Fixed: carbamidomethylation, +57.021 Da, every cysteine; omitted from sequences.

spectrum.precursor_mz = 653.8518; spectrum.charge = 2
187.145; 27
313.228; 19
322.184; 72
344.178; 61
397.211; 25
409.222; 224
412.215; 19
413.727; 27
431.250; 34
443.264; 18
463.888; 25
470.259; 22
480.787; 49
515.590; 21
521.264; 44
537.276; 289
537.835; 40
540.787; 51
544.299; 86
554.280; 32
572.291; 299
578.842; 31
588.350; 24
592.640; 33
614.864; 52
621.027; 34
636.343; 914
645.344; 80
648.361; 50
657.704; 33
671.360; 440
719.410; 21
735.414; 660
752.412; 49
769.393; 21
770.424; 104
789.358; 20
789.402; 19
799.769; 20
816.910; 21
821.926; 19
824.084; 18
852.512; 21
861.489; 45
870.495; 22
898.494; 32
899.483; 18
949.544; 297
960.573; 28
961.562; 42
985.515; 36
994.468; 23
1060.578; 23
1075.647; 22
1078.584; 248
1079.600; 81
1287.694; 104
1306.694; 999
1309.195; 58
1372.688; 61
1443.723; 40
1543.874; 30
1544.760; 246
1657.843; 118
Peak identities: 322.184 is y2 +FR, 409.222 is y3 +S, 537.276 is y4 +Q, 636.343 is y5 +V, 735.414 is y6 +V, 949.544 is y7 +K(hib), 1078.584 is y8 +E, 572.291 is b4, 671.360 is b5 +V, 770.424 is b6 +V, 898.494 is b7 +Q, 985.515 is b8 +S, 1060.578 is y8-H2O, 554.280 is b4-H2O, 752.412 is b6-H2O, 544.299 is a4, 870.495 is a7, 645.344 is parent-NH3^2, 1306.694 is parent, 344.178 is internal-EK(hib)
Peptide candidates:
* DLEK(hib)VVQSFR | 0.90
Mods: hydroxyisobutyrylation on K4; Elemental formula: C58H95N15O19; Share of listed intensity explained: 74%; Backbone bonds with an ion: 7 of 9; Source protein: Mitochondrial transcription rescue factor 1 (Mtres1, Q9CQF4); Residues: 134-143; Taxon: Mus musculus; Neutral mass: 1305.689 Da; Stretches of unproven order: D1-L2, F9-R10

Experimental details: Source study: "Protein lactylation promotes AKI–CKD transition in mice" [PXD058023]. The biological material was derived from Mus musculus. Recorded for this sample: material: kidney. The digestion used trypsin. The peptides were measured on timsTOF Pro. The peak lists were processed by MaxQuant, which moves fragments of known charge to their 1+ m/z.